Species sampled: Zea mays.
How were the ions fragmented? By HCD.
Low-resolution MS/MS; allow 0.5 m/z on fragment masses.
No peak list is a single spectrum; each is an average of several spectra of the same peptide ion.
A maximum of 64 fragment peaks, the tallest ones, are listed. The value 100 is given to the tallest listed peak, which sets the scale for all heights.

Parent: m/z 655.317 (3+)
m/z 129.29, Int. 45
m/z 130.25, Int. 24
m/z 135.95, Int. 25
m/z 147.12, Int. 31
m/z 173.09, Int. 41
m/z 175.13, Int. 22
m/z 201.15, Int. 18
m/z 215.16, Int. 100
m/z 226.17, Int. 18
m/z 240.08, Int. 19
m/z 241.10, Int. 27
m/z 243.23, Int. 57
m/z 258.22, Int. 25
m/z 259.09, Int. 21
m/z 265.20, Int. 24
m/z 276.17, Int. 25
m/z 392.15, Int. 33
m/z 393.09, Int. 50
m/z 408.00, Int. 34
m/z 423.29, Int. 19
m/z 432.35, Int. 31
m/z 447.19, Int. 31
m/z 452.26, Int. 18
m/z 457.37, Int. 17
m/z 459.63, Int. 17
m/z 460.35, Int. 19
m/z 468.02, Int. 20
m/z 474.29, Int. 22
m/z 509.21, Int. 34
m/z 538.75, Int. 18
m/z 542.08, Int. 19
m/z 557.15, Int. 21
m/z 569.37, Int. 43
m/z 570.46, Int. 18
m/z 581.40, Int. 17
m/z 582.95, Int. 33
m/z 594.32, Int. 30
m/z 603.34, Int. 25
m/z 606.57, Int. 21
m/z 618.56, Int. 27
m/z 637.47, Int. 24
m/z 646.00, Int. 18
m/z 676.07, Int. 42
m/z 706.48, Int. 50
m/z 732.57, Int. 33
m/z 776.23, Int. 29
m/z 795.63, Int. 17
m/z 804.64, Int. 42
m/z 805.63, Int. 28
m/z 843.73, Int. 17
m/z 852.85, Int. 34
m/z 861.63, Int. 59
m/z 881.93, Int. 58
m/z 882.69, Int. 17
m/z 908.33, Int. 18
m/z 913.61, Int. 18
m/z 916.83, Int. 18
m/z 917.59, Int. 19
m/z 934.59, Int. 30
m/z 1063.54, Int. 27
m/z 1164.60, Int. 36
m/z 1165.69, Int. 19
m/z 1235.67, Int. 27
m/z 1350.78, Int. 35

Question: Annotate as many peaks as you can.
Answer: 147.12 = y1 +K; 276.17 = y2 +E; 432.35 = y4 +GV; 569.37 = y5 +H; 706.48 = y6 +H; 934.59 = y8 +EV; 468.02 = y8++; 1063.54 = y9 +E; 1164.60 = y10 +T; 582.95 = y10++; 1235.67 = y11 +A; 618.56 = y11++; 1350.78 = y12 +D; 676.07 = y12++; 732.57 = y13++ +L; 776.23 = y14++ +S; 804.64 = y15++ +G; 861.63 = y16++ +N; 243.23 = b2 +LE; 129.29 = y1-H2O; 258.22 = y2-H2O; 215.16 = a2; 795.63 = b15++ or y15-H2O++; 570.46 = y5 isotope; 1165.69 = y10 isotope

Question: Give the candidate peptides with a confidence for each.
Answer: LENGSLDATEEVHHGVEK
Confidence: 99%

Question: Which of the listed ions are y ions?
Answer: y1, y2, y4, y5, y6, y8, y9, y10, y11, y12, y13, y14, y15 and y16.

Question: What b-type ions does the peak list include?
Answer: b2.

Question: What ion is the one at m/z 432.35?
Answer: The ion observed at m/z 432.35 is y4. It represents the last 4 residues (GVEK), charge 1+.

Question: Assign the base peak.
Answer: The ion observed at m/z 215.16 is a2. It represents the first 2 residues (LE), charge 1+, minus CO.